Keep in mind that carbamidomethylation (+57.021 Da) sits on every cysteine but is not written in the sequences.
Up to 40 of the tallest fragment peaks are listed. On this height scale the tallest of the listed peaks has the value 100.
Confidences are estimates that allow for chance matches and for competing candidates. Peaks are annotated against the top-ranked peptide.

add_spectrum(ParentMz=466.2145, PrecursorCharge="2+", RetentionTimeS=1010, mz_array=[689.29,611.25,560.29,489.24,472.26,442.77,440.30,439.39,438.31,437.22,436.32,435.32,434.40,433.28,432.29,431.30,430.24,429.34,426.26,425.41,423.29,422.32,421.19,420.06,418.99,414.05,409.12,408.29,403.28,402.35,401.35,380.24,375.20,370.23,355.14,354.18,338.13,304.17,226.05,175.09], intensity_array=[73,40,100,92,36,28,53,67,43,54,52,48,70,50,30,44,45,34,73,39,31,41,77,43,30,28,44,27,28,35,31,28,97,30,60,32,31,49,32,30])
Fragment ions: 175.09 = y1, 226.05 = b2-NH3, 304.17 = y2, 354.18 = b3-H2O, 355.14 = b3-NH3, 375.20 = y3, 402.35 = y7^2, 489.24 = y4, 560.29 = y5, 689.29 = y6
Leading candidate: QNEANAER
Confidence: 0.99
Modifications: none
Chemical formula: C35H58N14O16
Theoretical neutral mass: 930.4155 Da
Precursor error: -1.2 ppm
Share of listed intensity explained: 32%
Backbone bonds with an ion: 7 of 7

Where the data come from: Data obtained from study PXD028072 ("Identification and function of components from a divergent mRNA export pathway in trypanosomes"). The sample originates from Trypanosoma cruzi Dm28c. Sample conditions: strain: Dm28c; genotype: wild type. Digestion: trypsin. Recorded on LTQ Orbitrap XL ETD. Fragments were measured at unit resolution, so match them within 0.5 m/z.